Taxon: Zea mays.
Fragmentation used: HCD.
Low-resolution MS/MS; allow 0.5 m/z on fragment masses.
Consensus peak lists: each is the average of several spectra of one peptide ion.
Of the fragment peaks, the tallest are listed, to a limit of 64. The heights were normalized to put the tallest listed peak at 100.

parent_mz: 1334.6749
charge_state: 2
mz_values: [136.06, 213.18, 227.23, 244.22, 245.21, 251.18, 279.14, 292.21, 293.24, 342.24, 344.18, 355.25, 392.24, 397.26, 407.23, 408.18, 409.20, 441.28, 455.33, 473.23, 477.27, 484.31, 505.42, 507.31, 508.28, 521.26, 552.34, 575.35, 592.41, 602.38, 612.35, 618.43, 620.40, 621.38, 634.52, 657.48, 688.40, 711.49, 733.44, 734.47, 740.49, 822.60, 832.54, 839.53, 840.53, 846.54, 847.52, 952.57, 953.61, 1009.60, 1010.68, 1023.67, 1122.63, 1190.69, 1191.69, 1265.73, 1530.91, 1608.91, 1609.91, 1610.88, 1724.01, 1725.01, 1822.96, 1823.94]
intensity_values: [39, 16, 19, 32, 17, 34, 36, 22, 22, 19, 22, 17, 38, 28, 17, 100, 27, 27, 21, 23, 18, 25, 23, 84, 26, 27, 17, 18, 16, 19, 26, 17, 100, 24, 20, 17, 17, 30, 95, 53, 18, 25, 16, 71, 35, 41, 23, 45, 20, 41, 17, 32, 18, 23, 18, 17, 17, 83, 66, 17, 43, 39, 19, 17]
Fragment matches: imm. Y (136.06), a2 (251.18), b2 (279.14), y2-H2O (292.21), y3 (397.26), b3 (408.18), b3 isotope (409.20), y4 (484.31), b4 (507.31), b4 isotope (508.28), a5 (592.41), b5-H2O (602.38), b5 (620.40), b5 isotope (621.38), y6 (711.49), b6 (733.44), b6 isotope (734.47), y7 (839.53), y7 isotope (840.53), b7 (846.54), b7 isotope (847.52), y8 (952.57), y8 isotope (953.61), y9 (1023.67), y11 (1265.73), y14 (1608.91), y14 isotope (1609.91), y15 (1724.01), y15 isotope (1725.01), y16 (1822.96), y16 isotope (1823.94)
Top hit: DYEVLLLVDPMDELAIQNLSSYK [0.99]
Modified residues: none | Calculated monoisotopic mass: 2667.3353 Da | Explained intensity: 65% | Bond coverage: 15 of 22 | Residues whose order the peaks leave open: D1-Y2, P10-D12, E13-L14, N18-L19, S21-K23